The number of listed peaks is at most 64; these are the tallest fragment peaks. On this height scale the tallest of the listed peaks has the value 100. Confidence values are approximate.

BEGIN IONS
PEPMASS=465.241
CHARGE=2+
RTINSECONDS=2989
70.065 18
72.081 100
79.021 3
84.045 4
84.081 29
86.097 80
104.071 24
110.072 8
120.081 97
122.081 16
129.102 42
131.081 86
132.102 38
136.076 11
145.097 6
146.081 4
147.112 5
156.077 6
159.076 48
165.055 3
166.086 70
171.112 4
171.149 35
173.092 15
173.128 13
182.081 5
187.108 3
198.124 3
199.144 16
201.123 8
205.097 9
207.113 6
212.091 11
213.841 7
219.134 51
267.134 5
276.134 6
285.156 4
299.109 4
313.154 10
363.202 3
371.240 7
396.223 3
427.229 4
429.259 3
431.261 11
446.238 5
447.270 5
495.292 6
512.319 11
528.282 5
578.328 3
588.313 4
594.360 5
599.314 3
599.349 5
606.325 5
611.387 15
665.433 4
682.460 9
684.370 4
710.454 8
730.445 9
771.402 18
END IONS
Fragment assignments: 166.086 y1 +F; 313.154 y2 +F; 684.370 y6; 771.402 y7 +S; 159.076 b2 +SA; 599.314 b7-H2O; 131.081 a2; 72.081 immonium V; 84.081 immonium K-NH3; 120.081 immonium F
Proposed peptide: SASKVGSFF
Confidence: 95%
Mods: none; Calculated monoisotopic mass: 928.4654 Da; Intensity explained: 43%; Bonds covered: 4 of 8; Protein: Ewing's tumor-associated antigen 1 (ETAA1, Q9NY74); Protein positions: 569-577; Protein's organism: Homo sapiens; Measured neutral mass: 928.467 Da; Residues the ladder does not order: S1-A2, K4-S7

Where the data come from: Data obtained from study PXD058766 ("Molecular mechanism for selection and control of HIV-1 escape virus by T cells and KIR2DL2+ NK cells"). The study covers Homo sapiens and Human immunodeficiency virus 1. Sample conditions: strain: CD4.221-C*12:02; material: B lymphoblastoid cells; treatment: HIV-1 NL4-3 PolV472A infection; genotype: virus Pol V472A mutant; time: 3 days post infection; extract: HLA class I peptides (W6/32 immunoprecipitation); fraction: odd fraction pool. The peptides were analyzed without enzymatic digestion. What were the spectra measured on? Q Exactive HF.